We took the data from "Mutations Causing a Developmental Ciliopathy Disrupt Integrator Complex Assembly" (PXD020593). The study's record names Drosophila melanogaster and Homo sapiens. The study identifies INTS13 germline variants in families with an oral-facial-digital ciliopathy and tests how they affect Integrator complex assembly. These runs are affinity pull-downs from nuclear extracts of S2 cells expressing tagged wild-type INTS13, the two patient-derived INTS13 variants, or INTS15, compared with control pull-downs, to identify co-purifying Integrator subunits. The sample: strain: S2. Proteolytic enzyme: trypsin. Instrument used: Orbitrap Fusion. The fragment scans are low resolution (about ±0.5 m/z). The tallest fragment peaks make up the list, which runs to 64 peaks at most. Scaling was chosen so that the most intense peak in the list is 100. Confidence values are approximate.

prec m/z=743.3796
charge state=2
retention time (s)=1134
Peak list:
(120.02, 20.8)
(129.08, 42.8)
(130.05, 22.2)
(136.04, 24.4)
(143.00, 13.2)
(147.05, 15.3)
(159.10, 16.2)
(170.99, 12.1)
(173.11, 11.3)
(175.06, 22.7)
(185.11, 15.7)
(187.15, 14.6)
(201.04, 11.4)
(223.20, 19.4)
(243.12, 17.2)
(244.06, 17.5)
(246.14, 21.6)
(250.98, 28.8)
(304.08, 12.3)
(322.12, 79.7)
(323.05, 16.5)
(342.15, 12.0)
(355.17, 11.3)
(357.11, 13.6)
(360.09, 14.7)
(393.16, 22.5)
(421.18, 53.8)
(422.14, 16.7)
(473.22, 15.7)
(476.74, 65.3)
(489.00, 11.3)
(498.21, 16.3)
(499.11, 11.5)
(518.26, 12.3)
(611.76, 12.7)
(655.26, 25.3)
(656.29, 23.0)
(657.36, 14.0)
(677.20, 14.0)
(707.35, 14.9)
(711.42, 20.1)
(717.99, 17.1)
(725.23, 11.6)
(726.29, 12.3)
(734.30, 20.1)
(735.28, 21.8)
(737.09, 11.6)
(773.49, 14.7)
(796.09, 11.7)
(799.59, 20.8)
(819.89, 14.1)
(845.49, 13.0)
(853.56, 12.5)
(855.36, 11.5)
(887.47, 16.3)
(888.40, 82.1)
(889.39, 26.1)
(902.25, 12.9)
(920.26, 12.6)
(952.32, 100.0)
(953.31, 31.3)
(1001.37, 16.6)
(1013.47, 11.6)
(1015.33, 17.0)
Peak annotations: [(175.06, "y1"), (246.14, "y2"), (498.21, "y4"), (855.36, "y7"), (952.32, "y8"), (476.74, "y8^2+"), (250.98, "b2"), (322.12, "b3"), (421.18, "b4"), (304.08, "b3-H2O"), (393.16, "a4"), (734.30, "parent-H2O^2+"), (136.04, "immonium Y"), (422.14, "b4 iso1"), (953.31, "y8 iso1")]
Top candidate: SYAVIPPLM[Oxidation]HDAR
Confidence: confident
Next best: none
PTMs: oxidation on M9 | Elemental formula: C66H104N18O19S | Error: +0.0 ppm | From protein: Smrter, isoform G (Smr, M9PGZ8) | Protein positions: 968-980 | Taxon: Drosophila melanogaster | Measured neutral mass: 1484.745 Da | Stretches of unproven order: S1-Y2, P7-M9, H10-D11